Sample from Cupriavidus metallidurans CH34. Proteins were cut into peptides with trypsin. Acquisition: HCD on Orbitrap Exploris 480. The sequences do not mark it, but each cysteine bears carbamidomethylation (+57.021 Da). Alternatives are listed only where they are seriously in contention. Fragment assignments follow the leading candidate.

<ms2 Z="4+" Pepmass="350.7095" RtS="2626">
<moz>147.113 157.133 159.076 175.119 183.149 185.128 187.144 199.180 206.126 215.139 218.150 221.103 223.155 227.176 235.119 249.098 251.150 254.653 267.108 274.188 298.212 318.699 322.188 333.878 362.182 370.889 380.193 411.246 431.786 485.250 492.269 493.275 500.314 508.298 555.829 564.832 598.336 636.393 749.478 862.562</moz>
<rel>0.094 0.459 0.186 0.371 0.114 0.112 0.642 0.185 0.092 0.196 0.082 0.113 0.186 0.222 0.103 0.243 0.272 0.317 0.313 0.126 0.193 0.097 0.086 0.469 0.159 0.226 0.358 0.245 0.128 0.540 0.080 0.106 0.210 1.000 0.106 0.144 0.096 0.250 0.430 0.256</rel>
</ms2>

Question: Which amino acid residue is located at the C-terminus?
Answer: Arginine [R].

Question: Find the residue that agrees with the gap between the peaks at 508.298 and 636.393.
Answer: Taking the difference yields 128.095, in agreement with lysine (K), residue mass 128.095.

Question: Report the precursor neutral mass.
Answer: Neutral mass = 4 × (m/z − 1.00728) = 1398.809 Da.

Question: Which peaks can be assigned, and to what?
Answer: int(AI-28) (157.133), b2 (159.076), y1 (175.119), int(AI) (185.128), int(LL-28) (199.180), y3^2 (206.126), int(HL-28) (223.155), int(LL) (227.176), int(PH) (235.119), int(EH-18) (249.098), int(HL) (251.150), y4^2 (254.653), int(EH) (267.108), y2 (274.188), y5^2 (318.699), y8^3 (333.878), int(IEH-18) (362.182), int(IEH) (380.193), y3 (411.246), y7^2 (431.786), int(IEHL) (493.275), y8^2 (500.314), y4 (508.298), y9-18^2 (555.829), y9^2 (564.832), y5 (636.393), y6 (749.478), y7 (862.562)

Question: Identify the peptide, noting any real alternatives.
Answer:
1. SAIEHLLKPHVR (99%)

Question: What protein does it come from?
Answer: Pirin family protein (Rmet_0273, Q1LRR7), residues 2 to 13.